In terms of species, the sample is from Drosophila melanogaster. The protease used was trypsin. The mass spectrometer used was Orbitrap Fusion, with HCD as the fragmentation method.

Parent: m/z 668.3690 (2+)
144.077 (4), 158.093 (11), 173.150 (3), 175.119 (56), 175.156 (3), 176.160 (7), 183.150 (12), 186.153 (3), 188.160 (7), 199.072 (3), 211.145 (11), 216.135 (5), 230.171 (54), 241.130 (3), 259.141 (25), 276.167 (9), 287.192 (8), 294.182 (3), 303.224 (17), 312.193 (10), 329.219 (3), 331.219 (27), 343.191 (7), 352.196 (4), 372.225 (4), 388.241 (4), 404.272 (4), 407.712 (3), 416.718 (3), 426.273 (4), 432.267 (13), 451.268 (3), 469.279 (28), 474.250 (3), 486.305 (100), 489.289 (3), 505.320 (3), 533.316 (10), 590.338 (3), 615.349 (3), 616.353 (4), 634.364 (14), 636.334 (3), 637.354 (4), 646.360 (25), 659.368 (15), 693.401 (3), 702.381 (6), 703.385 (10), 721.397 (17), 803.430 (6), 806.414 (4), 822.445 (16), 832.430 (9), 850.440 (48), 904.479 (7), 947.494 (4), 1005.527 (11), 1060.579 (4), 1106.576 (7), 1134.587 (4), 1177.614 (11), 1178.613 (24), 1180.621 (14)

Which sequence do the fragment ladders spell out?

The precursor ion at m/z 668.3690 carries charge 2+, so its neutral mass is 1334.723 Da.

In the y series, reading runs from the C-terminus and begins at water plus a proton (19.018):
y1 175.119: +156.101 = R
y2 276.167: +101.048 = T
y4 486.305: +210.138 = a gap, perhaps L/I + P
y5 615.349: +129.044 = E
y6 702.381: +87.032 = S
y7 803.430: +101.049 = T
y8 904.479: +101.049 = T
y9 1005.527: +101.048 = T
From the last y ion to the intact peptide (MH+): 330.20 = T with the terminal +229.16

b series, read from the N-terminus, beginning at a proton (1.007):
b1 331.219: +330.212 = T with the terminal +229.16
b2 432.267: +101.048 = T
b3 533.316: +101.049 = T
b4 634.364: +101.048 = T
b5 721.397: +87.033 = S
b6 850.440: +129.043 = E
b7 947.494: +97.054 = P
b8 1060.579: +113.085 = L/I
From the final b ion to the whole peptide (MH+ minus water): 257.14 = a gap, perhaps R + T

Peptide: [TMT6plex]-TTTTSEPLTR | calculated mass: 1334.724 Da. The steps do not tell L from I, so the letters chosen there are not shown by the ladders.

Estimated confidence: 0.99
Peak assignments: 158.09 -> y1-17, 175.12 -> y1, 183.15 -> int PL-28, 211.15 -> int PL, 230.17 -> whole tag, 259.14 -> y2-17, 276.17 -> y2, 294.18 -> int PLT-18, 303.22 -> a1, 312.19 -> int PLT, 331.22 -> b1, 372.23 -> y3-17, 404.27 -> a2, 432.27 -> b2, 469.28 -> y4-17, 486.31 -> y4, 505.32 -> a3, 533.32 -> b3, 615.35 -> y5, 616.35 -> b4-18, 634.36 -> b4, 659.37 -> parent-18^2+, 693.40 -> a5, 702.38 -> y6, 703.39 -> b5-18, 721.40 -> b5, 803.43 -> y7, 822.45 -> a6, 832.43 -> b6-18, 850.44 -> b6, 904.48 -> y8, 947.49 -> b7, 1005.53 -> y9, 1060.58 -> b8